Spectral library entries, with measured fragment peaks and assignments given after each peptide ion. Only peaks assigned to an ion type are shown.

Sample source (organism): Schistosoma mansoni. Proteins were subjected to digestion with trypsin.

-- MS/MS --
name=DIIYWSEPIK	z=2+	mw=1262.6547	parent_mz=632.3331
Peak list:
88.0391, 4 (a1) | 102.0551, 7 (immonium E) | 129.1022, 24 (y1-H2O) | 130.0863, 14 (y1-NH3) | 136.0757, 32 (immonium Y) | 147.1127, 26 (y1) | 159.0915, 15 (immonium W) | 183.1488, 20 (int. PI-CO) |
199.1801, 6 (int. II-CO) | 201.1233, 100 (a2) | 211.1437, 12 (int. PI) | 217.0809, 3 (int. SE) | 227.1749, 3 (int. II) | 229.1178, 47 (b2) | 249.1592, 13 (int. IY-CO) | 260.1965, 8 (y2) |
277.1547, 4 (int. IY) | 314.1349, 4 (int. SEP) | 322.1543, 5 (int. YW-CO) | 339.2392, 2 (y3-H2O) | 342.2020, 9 (b3) | 350.1497, 6 (int. YW) | 357.2488, 50 (y3) | 385.1479, 3 (int. WSE-H2O) |
403.1608, 1 (int. WSE) | 419.1729, 1 (int. YWS-H2O) | 427.2177, 2 (int. SEPI) | 437.1815, 2 (int. YWS) | 468.2823, 9 (y4-H2O) | 486.2911, 5 (y4) | 555.3149, 1 (y5-H2O) | 566.2224, 1 (int. YWSE) |
573.3236, 16 (y5) | 741.3893, 2 (y6-H2O) | 759.4030, 25 (y6) | 922.4631, 24 (y7) | 1035.5525, 8 (y8)
Confidence: 99%

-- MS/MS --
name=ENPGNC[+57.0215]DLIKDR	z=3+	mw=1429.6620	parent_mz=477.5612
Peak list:
102.0551, 38 (a1) | 112.0871, 5 (immonium R-NH3) | 127.0866, 10 (int. PG-CO) | 133.0431, 8 (immonium C(cam)) | 155.0816, 24 (int. PG) | 158.0923, 5 (y1-NH3) | 172.0718, 4 (int. GN) | 175.1189, 81 (y1) |
216.0982, 12 (a2) | 226.0821, 44 (b2-H2O) | 227.0667, 10 (b2-NH3) | 244.0931, 15 (b2) | 269.1242, 15 (int. NPG) | 275.0801, 3 (int. NC[+57.0215]) | 276.0649, 11 (int. C[+57.0215]D) | 290.1457, 27 (y2) |
332.1028, 4 (int. GNC[+57.0215]) | 389.1503, 3 (int. C[+57.0215]DL) | 390.1097, 4 (int. NC[+57.0215]D) | 401.2155, 11 (y3-NH3) | 418.2405, 100 (y3) | 429.1550, 12 (int. PGNC[+57.0215]) | 531.3246, 75 (y4) | 544.1832, 36 (int. PGNC[+57.0215]D) |
545.7688, 4 (y9^2) | 644.4080, 70 (y5) | 657.2676, 10 (int. PGNC[+57.0215]DL) | 759.4363, 68 (y6) | 919.4651, 61 (y7) | 1033.5076, 26 (y8) | 1073.5071, 17 (y9-NH3) | 1090.5306, 81 (y9)
Confidence: 99%